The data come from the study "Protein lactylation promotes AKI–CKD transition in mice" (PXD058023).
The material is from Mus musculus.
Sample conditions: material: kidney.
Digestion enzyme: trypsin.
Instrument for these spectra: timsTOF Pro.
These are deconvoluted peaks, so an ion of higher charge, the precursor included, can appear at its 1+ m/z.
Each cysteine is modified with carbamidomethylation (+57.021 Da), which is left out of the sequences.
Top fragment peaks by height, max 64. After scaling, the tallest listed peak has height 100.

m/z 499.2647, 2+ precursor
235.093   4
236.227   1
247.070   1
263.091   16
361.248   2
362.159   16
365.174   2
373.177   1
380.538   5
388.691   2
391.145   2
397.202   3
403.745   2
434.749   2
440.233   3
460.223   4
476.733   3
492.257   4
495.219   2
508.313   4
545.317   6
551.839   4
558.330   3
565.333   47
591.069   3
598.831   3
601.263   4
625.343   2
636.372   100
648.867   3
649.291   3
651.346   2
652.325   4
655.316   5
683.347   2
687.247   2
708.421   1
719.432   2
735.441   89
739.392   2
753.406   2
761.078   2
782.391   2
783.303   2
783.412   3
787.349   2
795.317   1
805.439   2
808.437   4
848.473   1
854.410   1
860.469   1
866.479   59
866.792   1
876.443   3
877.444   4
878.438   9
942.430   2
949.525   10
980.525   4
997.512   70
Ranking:
#1 MMVAGFK[+86.0368]K (prob. 0.75)
#2 MMVAGFKK[+86.0368] (prob. 0.15)
The doubt is over which residue is modified.
Protein match: Heterogeneous nuclear ribonucleoprotein U (Hnrnpu, Q8VEK3)
Measured neutral mass: 996.515 Da
Matched peaks for the leading candidate:
ion	m/z
y5	636.372
y6	735.441
y7	866.479
y4	565.333
b2	263.091
b3	362.159
y3	508.313
a2	235.093
y2	361.248